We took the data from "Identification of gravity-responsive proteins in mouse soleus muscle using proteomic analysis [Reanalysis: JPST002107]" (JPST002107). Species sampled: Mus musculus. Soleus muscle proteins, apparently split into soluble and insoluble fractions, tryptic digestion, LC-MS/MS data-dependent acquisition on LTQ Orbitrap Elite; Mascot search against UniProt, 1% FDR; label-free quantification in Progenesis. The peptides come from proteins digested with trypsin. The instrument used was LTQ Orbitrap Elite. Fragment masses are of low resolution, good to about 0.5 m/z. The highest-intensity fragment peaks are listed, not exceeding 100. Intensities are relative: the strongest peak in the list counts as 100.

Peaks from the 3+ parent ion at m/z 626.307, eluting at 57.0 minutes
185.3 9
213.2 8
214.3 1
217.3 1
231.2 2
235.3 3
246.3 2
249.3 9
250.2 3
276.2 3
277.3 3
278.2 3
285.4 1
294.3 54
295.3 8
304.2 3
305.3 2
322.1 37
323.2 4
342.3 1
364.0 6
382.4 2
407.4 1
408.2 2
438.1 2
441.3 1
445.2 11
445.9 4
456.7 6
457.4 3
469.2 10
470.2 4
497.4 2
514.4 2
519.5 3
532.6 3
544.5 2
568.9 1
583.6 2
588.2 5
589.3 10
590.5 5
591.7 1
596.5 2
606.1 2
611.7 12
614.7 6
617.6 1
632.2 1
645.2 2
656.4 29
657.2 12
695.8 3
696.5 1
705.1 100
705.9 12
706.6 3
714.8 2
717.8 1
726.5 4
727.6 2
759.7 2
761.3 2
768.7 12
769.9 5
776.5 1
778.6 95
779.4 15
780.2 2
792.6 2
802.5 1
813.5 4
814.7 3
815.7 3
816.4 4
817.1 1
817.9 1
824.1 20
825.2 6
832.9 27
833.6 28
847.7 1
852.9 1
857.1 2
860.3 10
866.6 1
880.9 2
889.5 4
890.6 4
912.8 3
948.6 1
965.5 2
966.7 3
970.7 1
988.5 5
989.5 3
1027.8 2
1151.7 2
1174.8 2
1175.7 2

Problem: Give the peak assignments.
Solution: 213.2 is y3^2+ | 408.2 is y3-17 | 445.2 is b3 | 588.2 is y4 | 813.5 is b6

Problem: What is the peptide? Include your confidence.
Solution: (+42.01)-MDRVLRDVFDYSYR
Match confidence: 0.85

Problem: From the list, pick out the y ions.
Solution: y3 and y4.